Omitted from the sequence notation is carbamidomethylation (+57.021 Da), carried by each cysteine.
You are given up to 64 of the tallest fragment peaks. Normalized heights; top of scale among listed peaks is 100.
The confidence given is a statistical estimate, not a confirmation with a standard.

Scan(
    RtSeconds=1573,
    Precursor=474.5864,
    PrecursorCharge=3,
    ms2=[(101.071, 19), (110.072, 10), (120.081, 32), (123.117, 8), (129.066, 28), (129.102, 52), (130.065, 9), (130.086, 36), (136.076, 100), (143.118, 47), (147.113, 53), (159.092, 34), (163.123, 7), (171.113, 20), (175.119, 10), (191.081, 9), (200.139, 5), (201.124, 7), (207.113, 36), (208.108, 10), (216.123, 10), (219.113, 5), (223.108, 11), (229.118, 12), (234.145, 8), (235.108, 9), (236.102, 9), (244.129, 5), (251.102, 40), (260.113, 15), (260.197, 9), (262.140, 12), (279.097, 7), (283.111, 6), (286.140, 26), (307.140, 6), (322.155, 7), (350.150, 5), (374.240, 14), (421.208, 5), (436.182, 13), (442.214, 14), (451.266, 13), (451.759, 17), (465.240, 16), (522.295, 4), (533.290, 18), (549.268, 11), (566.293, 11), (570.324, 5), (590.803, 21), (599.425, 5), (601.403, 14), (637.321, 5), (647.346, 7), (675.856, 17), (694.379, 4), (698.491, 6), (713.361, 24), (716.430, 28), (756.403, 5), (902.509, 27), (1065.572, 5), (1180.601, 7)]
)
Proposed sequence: AGLDYWDKVNIK 0.99
Elemental formula: C66H100N16O19 | Calculated monoisotopic mass: 1420.7351 Da | Precursor mass error: +1.6 ppm | Backbone bonds with an ion: 10 of 11 | Protein's organism: Acetivibrio thermocellus | Residues whose order the peaks leave open: K8-V9
Labelled peaks: 101.07 [a2], 129.07 [b2], 129.10 [y1-H2O], 130.09 [y1-NH3], 136.08 [Y immonium], 143.12 [GL-CO internal], 147.11 [y1], 159.09 [W immonium], 171.11 [GL internal], 201.12 [LD-CO internal], 229.12 [LD internal], 244.13 [DK internal], 251.10 [DY-CO internal], 260.20 [y2], 279.10 [DY internal], 286.14 [GLD internal], 322.16 [YW-CO internal], 350.15 [YW internal], 374.24 [y3], 451.76 [y7²⁺], 533.29 [y8²⁺], 590.80 [y9²⁺], 601.40 [y5], 647.35 [y10²⁺], 675.86 [y11²⁺], 716.43 [y6], 902.51 [y7], 1065.57 [y8], 1180.60 [y9]

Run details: Sample conditions: organism: SEM1b microbial consortium (Ruminiclostridium thermocellum, Coprothermobacter proteolyticus, Methanothermobacter thermautotrophicus and others); material: cells from culture; medium: spruce cellulose medium; time: 13 h. Protein cleavage by trypsin. Precursors were fragmented using HCD; instrument: Q Exactive.